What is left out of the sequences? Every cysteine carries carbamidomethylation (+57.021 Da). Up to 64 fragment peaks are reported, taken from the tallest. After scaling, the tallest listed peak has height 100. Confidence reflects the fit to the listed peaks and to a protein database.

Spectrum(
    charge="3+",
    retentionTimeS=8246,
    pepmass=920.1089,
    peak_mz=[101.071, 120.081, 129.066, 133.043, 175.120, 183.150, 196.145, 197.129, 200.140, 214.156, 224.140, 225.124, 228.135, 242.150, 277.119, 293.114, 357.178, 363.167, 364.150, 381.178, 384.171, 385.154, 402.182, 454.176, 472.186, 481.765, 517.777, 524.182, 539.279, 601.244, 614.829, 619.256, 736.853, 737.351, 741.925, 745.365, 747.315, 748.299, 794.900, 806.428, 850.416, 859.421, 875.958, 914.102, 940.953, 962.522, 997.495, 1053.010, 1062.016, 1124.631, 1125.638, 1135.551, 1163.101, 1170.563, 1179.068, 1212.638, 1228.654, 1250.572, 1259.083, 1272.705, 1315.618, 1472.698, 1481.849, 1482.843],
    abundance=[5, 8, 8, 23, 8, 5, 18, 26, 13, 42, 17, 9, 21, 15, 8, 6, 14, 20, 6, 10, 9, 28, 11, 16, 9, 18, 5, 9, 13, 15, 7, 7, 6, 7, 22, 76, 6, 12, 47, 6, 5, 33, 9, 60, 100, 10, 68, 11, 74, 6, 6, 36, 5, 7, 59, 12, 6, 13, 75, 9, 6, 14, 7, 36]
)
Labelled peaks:
175.120: y1 +R
806.428: y7
962.522: y8 +R
481.765: y8++
539.279: y9++ +D
745.365: y12++ +PWE
794.900: y13++ +V
859.421: y14++ +E
940.953: y15++ +Y
997.495: y16++ +I
1062.016: y17++ +E
1135.551: y18++ +F
1179.068: y19++ +S
1259.083: y20++ +C
1315.618: y21++ +L
242.150: b2 +QL
402.182: b3 +C
1472.698: y12-NH3
736.853: y12-NH3++
850.416: y14-H2O++
1053.010: y17-H2O++
1170.563: y19-NH3++
1250.572: y20-NH3++
224.140: b2-H2O
225.124: b2-NH3
384.171: b3-H2O
385.154: b3-NH3
472.186: b4-NH3
619.256: b5-NH3
747.315: b6-H2O
748.299: b6-NH3
101.071: a1
214.156: a2
914.102: p-H2O+++
197.129: int VP
277.119: int FE
293.114: int YE
364.150: int SFE
524.182: int CSFE
120.081: F immonium
133.043: C(cam) immonium
737.351: y12-NH3++ 13C
Ranked matches:
1) QLCSFEIYEVPWEDRMSLVNSR: 0.99
Modifications: only the fixed ones | Elemental formula: C121H184N32O38S2 | Explained intensity: 79% | Protein match: Cystatin-S (CST4, P01036) | Protein positions: 116-137 | Species: Homo sapiens | Measured neutral mass: 2757.305 Da

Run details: Source organism: Homo sapiens. Conditions of this sample: material: stimulated saliva; extract: LysC and trypsin digest; method: nano-LC C18 reversed phase, Q Exactive HF, top12 DDA HCD. Digestion was done with trypsin. The spectra were recorded with HCD fragmentation.